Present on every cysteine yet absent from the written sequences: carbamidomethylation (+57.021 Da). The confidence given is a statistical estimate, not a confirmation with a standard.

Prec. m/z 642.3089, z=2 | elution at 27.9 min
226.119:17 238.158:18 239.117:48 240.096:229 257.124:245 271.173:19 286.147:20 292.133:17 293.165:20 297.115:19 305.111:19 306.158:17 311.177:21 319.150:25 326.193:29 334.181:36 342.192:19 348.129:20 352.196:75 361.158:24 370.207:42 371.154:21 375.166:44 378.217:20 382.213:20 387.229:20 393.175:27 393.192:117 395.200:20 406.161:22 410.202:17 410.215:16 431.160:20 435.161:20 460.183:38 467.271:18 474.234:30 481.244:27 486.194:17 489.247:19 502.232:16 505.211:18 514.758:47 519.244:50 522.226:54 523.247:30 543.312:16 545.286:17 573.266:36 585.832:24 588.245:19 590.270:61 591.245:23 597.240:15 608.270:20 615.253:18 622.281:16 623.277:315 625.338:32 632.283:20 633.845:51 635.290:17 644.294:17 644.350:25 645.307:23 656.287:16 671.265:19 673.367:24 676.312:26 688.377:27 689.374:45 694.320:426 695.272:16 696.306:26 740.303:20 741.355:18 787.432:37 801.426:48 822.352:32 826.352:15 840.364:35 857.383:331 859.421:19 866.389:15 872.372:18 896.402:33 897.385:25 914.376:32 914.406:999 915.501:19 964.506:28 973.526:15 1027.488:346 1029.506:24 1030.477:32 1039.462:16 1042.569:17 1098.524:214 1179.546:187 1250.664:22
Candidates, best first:
* NAALGYATESMR: 0.99
Mods: none
Calculated mass: 1282.5976 Da
Mass error: +4.4 ppm
Explained intensity: 63%
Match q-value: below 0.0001
Source protein: Regulator of CtrA degradation RcdA (rcdA, A0A0H3CD07)
Location: 58-69
Fragment matches: y2 306.158; y3 393.192; y5 623.277; y6 694.320; y7 857.383; y8 914.406; y9 1027.488; y10 1098.524; b3 257.124; b4 370.207; y4-NH3 505.211; y6-H2O 676.312; y7-NH3 840.364; y8-H2O 896.402; y8-NH3 897.385; b3-H2O 239.117; b3-NH3 240.096; b4-H2O 352.196; b5-NH3 410.202; b6-NH3 573.266; internal GYAT 393.175

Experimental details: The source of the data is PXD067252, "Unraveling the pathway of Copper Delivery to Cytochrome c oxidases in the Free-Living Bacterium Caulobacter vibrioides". This sample is of Caulobacter vibrioides NA1000 origin. Experimental condition: strain: NA1000; material: whole cells. Digestion: trypsin. Measurements were performed with timsTOF Pro as the instrument.